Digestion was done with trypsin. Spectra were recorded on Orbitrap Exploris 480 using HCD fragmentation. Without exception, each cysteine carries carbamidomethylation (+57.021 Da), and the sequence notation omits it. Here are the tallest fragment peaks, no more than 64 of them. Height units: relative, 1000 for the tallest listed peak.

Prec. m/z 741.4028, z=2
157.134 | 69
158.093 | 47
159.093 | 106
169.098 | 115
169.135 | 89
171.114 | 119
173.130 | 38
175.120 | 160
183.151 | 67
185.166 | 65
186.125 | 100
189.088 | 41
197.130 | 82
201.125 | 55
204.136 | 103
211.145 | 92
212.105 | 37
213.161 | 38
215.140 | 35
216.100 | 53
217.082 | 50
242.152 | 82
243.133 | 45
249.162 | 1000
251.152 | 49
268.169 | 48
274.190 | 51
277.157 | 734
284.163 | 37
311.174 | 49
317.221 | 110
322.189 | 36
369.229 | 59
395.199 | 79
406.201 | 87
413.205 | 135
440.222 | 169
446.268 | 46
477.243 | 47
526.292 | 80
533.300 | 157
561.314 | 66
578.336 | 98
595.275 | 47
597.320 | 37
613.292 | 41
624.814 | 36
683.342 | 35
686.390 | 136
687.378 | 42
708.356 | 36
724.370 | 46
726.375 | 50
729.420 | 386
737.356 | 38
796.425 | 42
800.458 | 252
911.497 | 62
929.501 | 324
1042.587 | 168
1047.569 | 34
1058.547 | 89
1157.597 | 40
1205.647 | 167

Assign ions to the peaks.
204.136 y2; 317.221 y3; 446.268 y4; 533.300 y5; 729.420 y7; 800.458 y8; 929.501 y9; 1042.587 y10; 1205.647 y11; 277.157 b2; 440.222 b3; 186.125 y2-H2O; 911.497 y9-H2O; 249.162 a2; 169.098 internal AP; 169.135 internal PV-CO; 171.114 internal IG; 189.088 internal SE-CO; 197.130 internal PV; 217.082 internal SE; 268.169 internal APV; 284.163 internal PVS; 406.201 internal YIE; 413.205 internal PVSE; 526.292 internal PVSEI

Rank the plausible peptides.
YLYIEAPVSEIGK
Posterior probability: 0.99